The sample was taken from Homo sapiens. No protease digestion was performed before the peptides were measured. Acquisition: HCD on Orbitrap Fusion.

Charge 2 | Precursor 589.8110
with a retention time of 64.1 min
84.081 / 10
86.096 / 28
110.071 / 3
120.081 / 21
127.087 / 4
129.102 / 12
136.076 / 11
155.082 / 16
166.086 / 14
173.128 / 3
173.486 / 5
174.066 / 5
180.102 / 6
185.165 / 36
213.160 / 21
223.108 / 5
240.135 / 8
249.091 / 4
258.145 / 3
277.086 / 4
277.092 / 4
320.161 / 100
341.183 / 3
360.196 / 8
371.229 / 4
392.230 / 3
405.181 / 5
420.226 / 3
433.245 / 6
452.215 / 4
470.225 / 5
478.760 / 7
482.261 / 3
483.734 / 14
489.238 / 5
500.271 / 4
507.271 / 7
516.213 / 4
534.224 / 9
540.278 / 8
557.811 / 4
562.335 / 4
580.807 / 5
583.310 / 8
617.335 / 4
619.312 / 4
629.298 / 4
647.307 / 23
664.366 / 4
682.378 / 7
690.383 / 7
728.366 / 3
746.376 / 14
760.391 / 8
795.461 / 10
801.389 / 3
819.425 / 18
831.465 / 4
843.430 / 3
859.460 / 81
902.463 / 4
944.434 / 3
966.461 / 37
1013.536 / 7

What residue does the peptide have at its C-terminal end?
Phenylalanine, symbol F.

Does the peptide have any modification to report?
Yes. On the peptide: oxidation on M3.

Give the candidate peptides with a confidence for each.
{"VLM[+15.9949]EKELPGF": "almost certain"}

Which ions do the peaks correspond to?
84.081 immonium K-NH3; 86.096 immonium L/I; 120.081 immonium F; 127.087 internal-PG-CO; 155.082 internal-PG; 166.086 y1; 185.165 a2; 213.160 b2; 223.108 y2; 240.135 internal-EK-H2O; 249.091 internal-M[+15.9949]E-CO; 258.145 internal-EK; 277.086 internal-M[+15.9949]E; 320.161 y3; 360.196 b3; 371.229 internal-KEL; 405.181 internal-M[+15.9949]EK; 433.245 y4; 478.760 b8++; 483.734 y8++; 489.238 b4; 500.271 internal-EKEL; 507.271 b9++; 534.224 internal-M[+15.9949]EKE; 540.278 y9++; 557.811 parent-CH4SO++; 580.807 parent-H2O++; 617.335 b5; 682.378 b6-CH4SO; 690.383 y6; 728.366 b6-H2O; 746.376 b6; 795.461 b7-CH4SO; 819.425 y7; 831.465 a7; 859.460 b7; 902.463 y8-CH4SO; 966.461 y8; 1013.536 b9

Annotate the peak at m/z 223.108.
It is y2 at m/z 223.108: the last 2 residues (GF), charge 1+.

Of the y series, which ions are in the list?
y1, y2, y3, y4, y6, y7, y8 and y9.

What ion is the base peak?
m/z 320.161 = y3; the last 3 residues (PGF), charge 1+.